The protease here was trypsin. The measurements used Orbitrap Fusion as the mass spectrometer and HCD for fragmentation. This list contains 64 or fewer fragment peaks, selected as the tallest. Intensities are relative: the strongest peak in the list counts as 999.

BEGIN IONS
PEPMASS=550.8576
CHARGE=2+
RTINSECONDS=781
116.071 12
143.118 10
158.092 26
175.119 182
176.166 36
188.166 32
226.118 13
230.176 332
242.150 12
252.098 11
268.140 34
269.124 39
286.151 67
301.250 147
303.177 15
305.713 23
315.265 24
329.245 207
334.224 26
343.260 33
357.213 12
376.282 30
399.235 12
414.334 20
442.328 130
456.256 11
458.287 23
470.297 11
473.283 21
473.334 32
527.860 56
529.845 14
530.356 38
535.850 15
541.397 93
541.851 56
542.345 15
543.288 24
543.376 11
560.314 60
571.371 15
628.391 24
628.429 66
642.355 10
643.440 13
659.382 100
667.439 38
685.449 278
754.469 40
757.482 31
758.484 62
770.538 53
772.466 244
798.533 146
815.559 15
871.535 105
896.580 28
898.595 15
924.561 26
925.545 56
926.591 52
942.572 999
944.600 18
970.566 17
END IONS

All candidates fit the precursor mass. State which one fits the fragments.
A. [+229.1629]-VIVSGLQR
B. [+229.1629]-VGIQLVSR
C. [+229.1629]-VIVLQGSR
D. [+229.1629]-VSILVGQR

Result: A, [+229.1629]-VIVSGLQR. Matched fragment ions of the b and y series: 13 for A, 4 for B, 8 for C and 7 for D.

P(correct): 99%
Fragment annotation: 175.119 y(1), 303.177 y(2), 473.283 y(4), 560.314 y(5), 659.382 y(6), 772.466 y(7), 329.245 b(1), 442.328 b(2), 541.397 b(3), 628.429 b(4), 685.449 b(5), 798.533 b(6), 926.591 b(7), 158.092 y(1)-NH3, 286.151 y(2)-NH3, 399.235 y(3)-NH3, 456.256 y(4)-NH3, 543.288 y(5)-NH3, 642.355 y(6)-NH3, 754.469 y(7)-H2O, 667.439 b(5)-H2O, 414.334 a(2), 770.538 a(6), 898.595 a(7), 541.851 precursor-H2O²⁺, 542.345 precursor-NH3²⁺, 242.150 internal LQ, 357.213 internal IVSG